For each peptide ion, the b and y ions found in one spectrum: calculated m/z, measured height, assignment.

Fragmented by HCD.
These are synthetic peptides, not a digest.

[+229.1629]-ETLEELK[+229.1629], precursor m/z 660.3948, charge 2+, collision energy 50
359.213,100 (b1)
376.276,36 (y1)
460.260,78 (b2)
489.360,17 (y2)
573.345,28 (b3)
618.402,8 (y3)
702.387,35 (b4)
747.445,3 (y4)
831.430,10 (b5)
860.529,1 (y5)
961.577,1 (y6)

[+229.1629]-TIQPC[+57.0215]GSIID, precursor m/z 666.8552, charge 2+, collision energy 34
247.129,22 (y2)
331.218,3 (b1)
444.302,10 (b2)
572.361,100 (b3)
761.350,3 (y7)
829.444,7 (b5)
886.465,6 (b6)
973.497,33 (b7)
1086.582,20 (b8)

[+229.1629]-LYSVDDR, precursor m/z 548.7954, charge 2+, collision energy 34
175.119,42 (y1)
290.146,100 (y2)
343.254,14 (b1)
405.173,7 (y3)
506.318,10 (b2)
593.350,14 (b3)
692.418,9 (b4)
754.337,7 (y6)
807.445,62 (b5)
922.472,17 (b6)